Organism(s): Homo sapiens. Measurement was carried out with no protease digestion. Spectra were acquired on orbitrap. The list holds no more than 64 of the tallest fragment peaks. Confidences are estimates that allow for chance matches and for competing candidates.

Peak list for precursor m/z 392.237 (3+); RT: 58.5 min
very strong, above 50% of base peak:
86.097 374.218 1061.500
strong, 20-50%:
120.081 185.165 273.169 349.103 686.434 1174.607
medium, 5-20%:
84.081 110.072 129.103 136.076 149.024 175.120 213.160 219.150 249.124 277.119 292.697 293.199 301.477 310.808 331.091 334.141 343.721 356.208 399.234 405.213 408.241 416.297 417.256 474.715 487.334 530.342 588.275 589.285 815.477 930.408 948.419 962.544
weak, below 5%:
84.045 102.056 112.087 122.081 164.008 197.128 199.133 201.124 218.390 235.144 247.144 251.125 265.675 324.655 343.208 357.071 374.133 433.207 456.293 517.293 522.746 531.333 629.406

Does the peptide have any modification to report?
No modifications to list.

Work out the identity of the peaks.
175.120 [y1 +R], 417.256 [y4 +GKG], 530.342 [y5 +I], 265.675 [y5^2], 629.406 [y6 +V], 686.434 [y7 +G], 343.721 [y7^2], 408.241 [y8^2 +E], 962.544 [y9 +F], 213.160 [b2 +IV], 815.477 [b8], 343.208 [y3-NH3], 399.234 [y8-H2O^2], 185.165 [a2], 334.141 [FEG internal], 433.207 [VFEG internal], 84.045 [immonium E-H2O], 84.081 [immonium K-NH3], 86.097 [immonium L/I], 102.056 [immonium E], 112.087 [immonium R-NH3], 120.081 [immonium F]

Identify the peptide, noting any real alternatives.
IVFEGVIGKGR (99%)

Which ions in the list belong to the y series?
y1, y4, y5, y6, y7, y8 and y9.

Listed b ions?
b2 and b8.

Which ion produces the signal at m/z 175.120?
The ion observed at m/z 175.120 is y1. It represents the last residue (R), charge 1+.

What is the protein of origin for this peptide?
Neuropilin-2 (NRP2, O60462), residues 770 to 780.